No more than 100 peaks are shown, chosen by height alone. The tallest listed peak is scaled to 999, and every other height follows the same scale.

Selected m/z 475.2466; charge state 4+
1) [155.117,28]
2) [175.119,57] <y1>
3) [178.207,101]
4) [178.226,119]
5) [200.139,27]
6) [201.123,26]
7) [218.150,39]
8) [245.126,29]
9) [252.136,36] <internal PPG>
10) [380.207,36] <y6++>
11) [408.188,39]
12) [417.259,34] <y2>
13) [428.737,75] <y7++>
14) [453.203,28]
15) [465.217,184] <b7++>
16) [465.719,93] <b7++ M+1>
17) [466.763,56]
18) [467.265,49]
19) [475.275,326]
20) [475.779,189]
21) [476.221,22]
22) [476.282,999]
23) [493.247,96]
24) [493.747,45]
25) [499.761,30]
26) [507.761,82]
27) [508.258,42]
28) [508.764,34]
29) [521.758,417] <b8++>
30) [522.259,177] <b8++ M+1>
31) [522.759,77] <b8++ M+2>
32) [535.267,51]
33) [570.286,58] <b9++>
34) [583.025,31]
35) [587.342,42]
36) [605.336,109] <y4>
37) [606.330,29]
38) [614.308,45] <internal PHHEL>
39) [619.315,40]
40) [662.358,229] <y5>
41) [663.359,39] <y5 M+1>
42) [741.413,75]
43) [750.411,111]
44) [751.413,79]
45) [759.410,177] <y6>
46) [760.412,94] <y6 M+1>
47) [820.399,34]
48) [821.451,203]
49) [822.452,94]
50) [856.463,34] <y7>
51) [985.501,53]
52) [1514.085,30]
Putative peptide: K[GG]GEPHHELPPGSTK[GG]R
How sure: fairly high, 85%
Other candidates: nothing close
PTMs: a diglycine remnant of ubiquitin on K1 and a diglycine remnant of ubiquitin on K14
Mass error: +1.0 ppm
Share of listed intensity explained: 38%
Backbone bonds with an ion: 7 of 14
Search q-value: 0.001
Source protein: Cellular tumor antigen p53 (TP53, P04637)
Residues: 292-306
Species: Homo sapiens
Order not shown by the fragments: K1-E7, S12-T13

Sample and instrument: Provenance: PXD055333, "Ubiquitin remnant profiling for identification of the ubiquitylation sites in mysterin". The analysed material came from Homo sapiens. The proteins had been digested by trypsin. Instrument used: Orbitrap Fusion Lumos. Fragmentation used: HCD.